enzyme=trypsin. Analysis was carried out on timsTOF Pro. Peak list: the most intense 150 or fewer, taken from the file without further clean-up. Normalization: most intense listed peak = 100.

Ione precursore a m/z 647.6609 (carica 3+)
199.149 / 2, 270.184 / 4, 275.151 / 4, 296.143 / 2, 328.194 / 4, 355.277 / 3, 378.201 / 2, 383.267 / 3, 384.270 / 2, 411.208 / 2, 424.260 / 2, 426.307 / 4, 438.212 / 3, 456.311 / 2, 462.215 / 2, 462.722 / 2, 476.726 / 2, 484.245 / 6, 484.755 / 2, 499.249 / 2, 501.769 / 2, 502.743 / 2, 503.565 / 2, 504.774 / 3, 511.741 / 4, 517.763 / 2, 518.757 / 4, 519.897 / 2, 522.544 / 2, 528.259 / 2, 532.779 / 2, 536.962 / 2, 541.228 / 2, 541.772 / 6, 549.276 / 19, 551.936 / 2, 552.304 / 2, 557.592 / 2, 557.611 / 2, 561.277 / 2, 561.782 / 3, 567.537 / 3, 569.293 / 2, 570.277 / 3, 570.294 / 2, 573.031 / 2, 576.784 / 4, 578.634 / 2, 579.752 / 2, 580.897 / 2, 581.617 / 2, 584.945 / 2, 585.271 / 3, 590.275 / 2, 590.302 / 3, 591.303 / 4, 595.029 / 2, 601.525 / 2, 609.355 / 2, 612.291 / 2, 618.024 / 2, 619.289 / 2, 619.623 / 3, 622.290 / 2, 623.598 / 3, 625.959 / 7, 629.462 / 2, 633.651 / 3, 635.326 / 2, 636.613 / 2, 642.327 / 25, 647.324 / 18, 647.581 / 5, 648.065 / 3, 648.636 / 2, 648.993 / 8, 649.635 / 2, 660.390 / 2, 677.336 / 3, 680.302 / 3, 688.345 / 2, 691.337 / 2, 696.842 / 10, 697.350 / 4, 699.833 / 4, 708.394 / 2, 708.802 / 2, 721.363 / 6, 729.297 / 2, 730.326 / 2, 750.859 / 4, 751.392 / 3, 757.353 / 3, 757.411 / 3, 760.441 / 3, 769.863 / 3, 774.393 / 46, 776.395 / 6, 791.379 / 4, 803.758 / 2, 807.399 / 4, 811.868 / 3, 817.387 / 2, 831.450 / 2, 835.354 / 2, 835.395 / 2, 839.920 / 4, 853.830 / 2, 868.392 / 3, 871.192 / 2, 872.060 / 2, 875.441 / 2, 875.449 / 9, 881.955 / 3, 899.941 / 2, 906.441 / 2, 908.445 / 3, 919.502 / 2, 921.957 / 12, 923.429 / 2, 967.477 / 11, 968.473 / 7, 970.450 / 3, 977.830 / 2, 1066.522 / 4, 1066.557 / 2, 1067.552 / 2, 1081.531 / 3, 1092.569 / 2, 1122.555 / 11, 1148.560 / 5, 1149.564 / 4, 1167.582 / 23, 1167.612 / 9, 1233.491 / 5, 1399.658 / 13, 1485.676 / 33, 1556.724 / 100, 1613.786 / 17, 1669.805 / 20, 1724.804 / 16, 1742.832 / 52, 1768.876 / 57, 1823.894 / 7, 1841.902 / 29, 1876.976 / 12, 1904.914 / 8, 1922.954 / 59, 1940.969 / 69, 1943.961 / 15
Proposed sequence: VVEIQHNVM(+15.99)TPQPYNR [confident]
Molecular formula: C84H133N25O26S | Calculated monoisotopic mass: 1939.9574 Da | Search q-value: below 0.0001 | Measured neutral mass: 1939.961 Da | Residues the ladder does not order: Q5-N7, P13-R16
Peak labels:
502.743	y8-H2O++
511.741	y8++
549.276	y4
552.304	b5-NH3
561.277	y9++
581.617	y14+++
677.336	y5
688.345	b12-NH3++
696.842	b12++
750.859	y12++
757.353	y6-NH3
774.393	y6
807.399	y13++
875.441	y7
919.502	b8
1066.522	b9
1167.582	b10
1613.786	y13
1724.804	y14-H2O
1742.832	y14
1823.894	y15-H2O
1841.902	y15
1940.969	prec